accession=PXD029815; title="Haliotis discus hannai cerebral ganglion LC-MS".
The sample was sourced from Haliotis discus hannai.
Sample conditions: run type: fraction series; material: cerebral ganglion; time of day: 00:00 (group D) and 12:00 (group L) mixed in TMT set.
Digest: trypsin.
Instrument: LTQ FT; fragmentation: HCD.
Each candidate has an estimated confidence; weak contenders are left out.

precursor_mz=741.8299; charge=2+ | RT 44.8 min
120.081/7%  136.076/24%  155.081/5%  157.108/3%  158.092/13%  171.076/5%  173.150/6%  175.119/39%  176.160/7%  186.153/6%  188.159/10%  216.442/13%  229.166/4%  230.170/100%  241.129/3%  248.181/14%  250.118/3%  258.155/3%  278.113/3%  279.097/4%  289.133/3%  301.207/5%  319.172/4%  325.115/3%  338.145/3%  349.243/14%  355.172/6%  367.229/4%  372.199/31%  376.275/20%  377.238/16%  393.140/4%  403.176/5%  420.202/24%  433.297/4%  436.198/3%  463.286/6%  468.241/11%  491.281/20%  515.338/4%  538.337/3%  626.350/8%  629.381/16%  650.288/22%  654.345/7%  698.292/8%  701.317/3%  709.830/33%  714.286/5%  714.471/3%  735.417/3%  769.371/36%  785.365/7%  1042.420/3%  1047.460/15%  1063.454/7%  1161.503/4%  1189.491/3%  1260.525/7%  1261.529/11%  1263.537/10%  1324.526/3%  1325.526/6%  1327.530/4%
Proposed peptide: (+229.16)-FNYDYDNM(+15.99)R
Certainty: 99%
Close rivals: none close
Modified residues: a TMT 6/10/11-plex tag on the N-terminus and oxidation on M8
Monoisotopic mass: 1481.6448 Da
Intensity explained: 60%
Bonds covered: 7 of 8
Source protein: Hemocyanin type 1 (A0A7R6RYX0)
Protein positions: 3193-3201
Precursor neutral mass: 1481.645 Da
Peaks accounted for:
* 120.081 = imm(F)
* 136.076 = imm(Y)
* 157.108 = y1-H2O
* 158.092 = y1-NH3
* 175.119 = y1
* 230.170 = intact tag
* 258.155 = y2-CH4SO
* 349.243 = a1
* 372.199 = y3-CH4SO
* 377.238 = b1
* 393.140 = int(NYD)
* 436.198 = y3
* 463.286 = a2
* 491.281 = b2
* 626.350 = a3
* 650.288 = y5-CH4SO
* 654.345 = b3
* 709.830 = precursor-CH4SO^2
* 714.286 = y5
* 769.371 = b4
* 1042.420 = y8-CH4SO
* 1047.460 = b6
* 1161.503 = b7